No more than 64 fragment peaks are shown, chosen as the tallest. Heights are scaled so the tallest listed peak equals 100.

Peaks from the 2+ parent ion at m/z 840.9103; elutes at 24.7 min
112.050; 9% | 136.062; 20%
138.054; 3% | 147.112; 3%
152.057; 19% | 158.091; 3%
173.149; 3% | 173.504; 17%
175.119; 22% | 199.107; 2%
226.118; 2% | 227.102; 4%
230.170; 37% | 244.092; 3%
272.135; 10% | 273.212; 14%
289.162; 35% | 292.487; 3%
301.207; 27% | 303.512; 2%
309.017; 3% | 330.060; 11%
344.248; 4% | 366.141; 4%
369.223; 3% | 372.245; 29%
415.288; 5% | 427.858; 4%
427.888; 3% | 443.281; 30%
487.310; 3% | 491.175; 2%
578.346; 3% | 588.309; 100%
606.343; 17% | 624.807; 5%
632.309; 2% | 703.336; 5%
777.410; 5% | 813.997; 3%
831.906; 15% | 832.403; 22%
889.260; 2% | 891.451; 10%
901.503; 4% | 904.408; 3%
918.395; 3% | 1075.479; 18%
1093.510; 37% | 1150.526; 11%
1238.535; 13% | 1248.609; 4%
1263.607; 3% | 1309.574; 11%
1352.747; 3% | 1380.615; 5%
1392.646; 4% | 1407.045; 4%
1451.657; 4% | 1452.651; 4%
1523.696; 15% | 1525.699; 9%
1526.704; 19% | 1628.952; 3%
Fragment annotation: 175.12 y1, 289.16 y2, 588.31 y5, 703.34 y6, 904.41 y8, 1075.48 y10, 1238.54 y11, 1309.57 y12, 1380.62 y13, 301.21 b1, 372.25 b2, 443.28 b3, 606.34 b4, 777.41 b6, 891.45 b7, 1093.51 b9, 1150.53 b10, 1263.61 b11, 1392.65 b12, 158.09 y1-NH3, 272.14 y2-NH3, 273.21 a1, 344.25 a2, 415.29 a3, 578.35 a4, 831.91 prec-H2O 2+, 832.40 prec-NH3 2+, 244.09 int. EN, 230.17 cleaved tag
Suggested sequence: (tmt)-AAAYGNNSDGIENR, probability 99%
Modified residues: a TMT 6/10/11-plex tag on the N-terminus | Elemental formula: C66[13C]4H110N21[15N]O26 | Mass error: -0.3 ppm | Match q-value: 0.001 | Order not fixed by the main ion series: G5-N6

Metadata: The sample under study is from Homo sapiens. Sample conditions: material: pituitary tumour tissue; clinical group: non-functioning pituitary tumour; extract: TiO2 phosphopeptide enrichment; tmt channels: non-invasive/non-recurrent (126), invasive (127, 129), recurrent (130); fraction: bRPLC fraction 9. Digestion was done with trypsin. Fragmentation: HCD; instrument: LTQ Orbitrap.